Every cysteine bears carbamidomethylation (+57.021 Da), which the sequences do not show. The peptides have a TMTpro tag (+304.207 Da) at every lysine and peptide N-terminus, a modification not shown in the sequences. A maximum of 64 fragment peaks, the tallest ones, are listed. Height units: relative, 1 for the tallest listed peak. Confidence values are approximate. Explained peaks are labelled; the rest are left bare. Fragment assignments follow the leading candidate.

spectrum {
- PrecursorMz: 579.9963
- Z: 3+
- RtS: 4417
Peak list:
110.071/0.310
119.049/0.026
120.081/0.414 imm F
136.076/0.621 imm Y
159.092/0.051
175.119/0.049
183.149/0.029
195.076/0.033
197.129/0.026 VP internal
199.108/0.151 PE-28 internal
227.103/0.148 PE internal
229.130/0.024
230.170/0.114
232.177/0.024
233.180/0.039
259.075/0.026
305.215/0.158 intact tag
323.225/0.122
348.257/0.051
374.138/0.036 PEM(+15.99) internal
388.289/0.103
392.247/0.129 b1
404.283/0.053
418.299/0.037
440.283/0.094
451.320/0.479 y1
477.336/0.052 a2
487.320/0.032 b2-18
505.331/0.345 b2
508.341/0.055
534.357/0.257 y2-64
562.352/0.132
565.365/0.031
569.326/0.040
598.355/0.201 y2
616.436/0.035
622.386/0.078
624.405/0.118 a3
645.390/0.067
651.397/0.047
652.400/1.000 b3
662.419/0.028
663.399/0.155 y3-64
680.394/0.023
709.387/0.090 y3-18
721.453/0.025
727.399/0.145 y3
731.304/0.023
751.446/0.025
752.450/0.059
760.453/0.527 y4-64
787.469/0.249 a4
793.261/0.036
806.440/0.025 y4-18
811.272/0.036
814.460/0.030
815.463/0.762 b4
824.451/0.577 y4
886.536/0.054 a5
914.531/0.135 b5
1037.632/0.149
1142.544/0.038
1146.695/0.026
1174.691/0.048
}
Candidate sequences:
- SIFYVPEM(+15.99)K | 0.99
Modifications: oxidation on M8 | Formula: C69[13C]14H130N12[15N]4O21S | Mass error: +0.1 ppm | Share of listed intensity explained: 76% | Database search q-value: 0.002 | Protein's organism: Rattus norvegicus | Observed mass: 1736.967 Da | Order not shown by the fragments: none

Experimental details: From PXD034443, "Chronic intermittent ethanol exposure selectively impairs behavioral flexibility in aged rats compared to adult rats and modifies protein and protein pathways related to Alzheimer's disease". Species of origin: Rattus norvegicus. Conditions of this sample: material: hippocampus; time: young adult (8 weeks old at start); tmt mix: ethanol gavage and water gavage rats; fraction: 13. Digestion was done with trypsin. MS instrument: Q Exactive HF.